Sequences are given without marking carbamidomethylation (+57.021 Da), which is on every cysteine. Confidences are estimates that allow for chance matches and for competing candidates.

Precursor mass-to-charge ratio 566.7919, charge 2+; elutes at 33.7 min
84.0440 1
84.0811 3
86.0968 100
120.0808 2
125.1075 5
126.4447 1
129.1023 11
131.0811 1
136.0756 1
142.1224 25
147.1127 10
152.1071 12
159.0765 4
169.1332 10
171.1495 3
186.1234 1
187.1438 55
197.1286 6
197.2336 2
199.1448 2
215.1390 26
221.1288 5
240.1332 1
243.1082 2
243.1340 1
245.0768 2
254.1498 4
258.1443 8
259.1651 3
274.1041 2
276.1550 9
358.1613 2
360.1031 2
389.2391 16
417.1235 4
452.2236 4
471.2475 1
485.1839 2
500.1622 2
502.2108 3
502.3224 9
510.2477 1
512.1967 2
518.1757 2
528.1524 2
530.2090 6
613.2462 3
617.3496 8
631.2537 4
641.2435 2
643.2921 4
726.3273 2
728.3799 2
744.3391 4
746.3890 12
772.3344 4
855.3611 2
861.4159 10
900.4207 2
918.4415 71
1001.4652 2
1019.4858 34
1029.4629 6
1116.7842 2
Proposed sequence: LTGDEDLLEK (99%)
Chemical formula: C48H81N11O20
Monoisotopic mass: 1131.5659 Da
Precursor error: +2.9 ppm
Share of listed intensity explained: 78%
Bond coverage: 9 of 9
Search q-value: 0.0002
Protein match: NmrA-like domain-containing protein (SMACR_07672, A0A8S9A211)
Location: 204-213
Precursor neutral mass: 1131.569 Da
Cleavage: one end was not made by the enzyme
Matched peaks:
84.0440,immonium E-H2O
84.0811,immonium K-NH3
86.0968,immonium L/I
129.1023,y1-H2O
131.0811,internal-TG-CO
147.1127,y1
159.0765,internal-TG
187.1438,a2
197.1286,b2-H2O
215.1390,b2
243.1340,internal-LE
245.0768,internal-DE
254.1498,b3-H2O
258.1443,y2-H2O
274.1041,internal-TGD
276.1550,y2
358.1613,internal-EDL
360.1031,internal-DED
389.2391,y3
417.1235,internal-GDED
471.2475,internal-EDLL
502.3224,y4
510.2477,y9++
613.2462,b6-H2O
617.3496,y5
631.2537,b6
726.3273,b7-H2O
728.3799,y6-H2O
744.3391,b7
746.3890,y6
861.4159,y7
918.4415,y8
1019.4858,y9

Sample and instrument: The sample was taken from Sordaria macrospora. Conditions of this sample: strain: R19027 (wild type); genotype: wild type; genome: PRJNA391581; material: mycelium; time: 7 days; medium: BMM liquid medium; method: trypsin digestion, pH 8. The proteins had been digested by trypsin.